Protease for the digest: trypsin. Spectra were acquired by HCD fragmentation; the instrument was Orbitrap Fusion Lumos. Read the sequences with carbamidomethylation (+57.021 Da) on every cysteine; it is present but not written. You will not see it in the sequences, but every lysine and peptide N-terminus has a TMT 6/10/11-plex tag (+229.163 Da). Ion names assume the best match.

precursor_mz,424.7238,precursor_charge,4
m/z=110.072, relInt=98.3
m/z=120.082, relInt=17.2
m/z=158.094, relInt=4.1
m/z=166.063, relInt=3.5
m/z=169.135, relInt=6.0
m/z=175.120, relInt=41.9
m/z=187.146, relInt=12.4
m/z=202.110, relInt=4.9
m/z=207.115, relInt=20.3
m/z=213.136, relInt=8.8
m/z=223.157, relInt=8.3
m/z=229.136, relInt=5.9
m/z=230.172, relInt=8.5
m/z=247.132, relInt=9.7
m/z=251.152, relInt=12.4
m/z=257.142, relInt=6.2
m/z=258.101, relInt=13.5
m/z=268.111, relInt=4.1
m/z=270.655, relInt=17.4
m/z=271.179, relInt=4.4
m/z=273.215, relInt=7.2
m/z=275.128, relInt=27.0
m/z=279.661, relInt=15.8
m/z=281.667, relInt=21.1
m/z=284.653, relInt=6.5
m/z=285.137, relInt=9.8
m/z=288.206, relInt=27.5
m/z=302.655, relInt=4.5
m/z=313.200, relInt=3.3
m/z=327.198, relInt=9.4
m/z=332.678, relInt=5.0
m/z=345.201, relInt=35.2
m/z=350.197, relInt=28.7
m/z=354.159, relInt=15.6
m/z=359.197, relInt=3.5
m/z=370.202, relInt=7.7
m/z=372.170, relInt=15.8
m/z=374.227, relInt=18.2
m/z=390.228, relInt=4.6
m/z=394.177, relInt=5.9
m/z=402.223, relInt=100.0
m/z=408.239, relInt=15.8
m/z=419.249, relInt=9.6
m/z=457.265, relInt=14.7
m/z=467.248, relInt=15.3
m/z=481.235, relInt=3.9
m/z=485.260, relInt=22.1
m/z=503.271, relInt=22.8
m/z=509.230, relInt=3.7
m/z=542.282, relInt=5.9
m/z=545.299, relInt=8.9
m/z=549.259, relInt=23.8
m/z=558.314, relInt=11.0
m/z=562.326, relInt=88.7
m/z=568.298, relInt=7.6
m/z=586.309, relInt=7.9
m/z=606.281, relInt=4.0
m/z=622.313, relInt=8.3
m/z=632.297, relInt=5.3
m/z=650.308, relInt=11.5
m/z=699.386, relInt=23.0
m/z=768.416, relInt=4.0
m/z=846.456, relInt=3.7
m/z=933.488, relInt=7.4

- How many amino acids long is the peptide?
  The peptide has 12 residues.

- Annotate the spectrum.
  * 110.072 = immonium H
* 120.082 = immonium F
* 158.094 = y1-NH3
* 175.120 = y1
* 213.136 = y3²⁺
* 223.157 = HL-CO internal
* 230.172 = tag ion
* 247.132 = HH-CO internal
* 251.152 = HL internal
* 257.142 = FH-CO internal
* 271.179 = y2-NH3
* 275.128 = HH internal
* 281.667 = y4²⁺
* 285.137 = FH internal
* 288.206 = y2
* 345.201 = b1
* 350.197 = y5²⁺
* 354.159 = SFH-H2O internal
* 372.170 = SFH internal
* 374.227 = a2
* 402.223 = b2
* 408.239 = y3-NH3
* 467.248 = y7²⁺
* 485.260 = b3-CH4SO
* 509.230 = SFHH internal
* 545.299 = y4-NH3
* 549.259 = b3
* 562.326 = y4
* 586.309 = b4-CH4SO
* 622.313 = a4
* 632.297 = b4-H2O
* 650.308 = b4
* 699.386 = y5
* 846.456 = y6
* 933.488 = y7

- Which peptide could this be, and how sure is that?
  1. DGM(+15.99)TLSFHHHLR: high, 99%

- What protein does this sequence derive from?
  Citrate lyase alpha chain (Dhaf_4206, B8FTX1), residues 68 to 79.

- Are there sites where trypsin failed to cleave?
  No.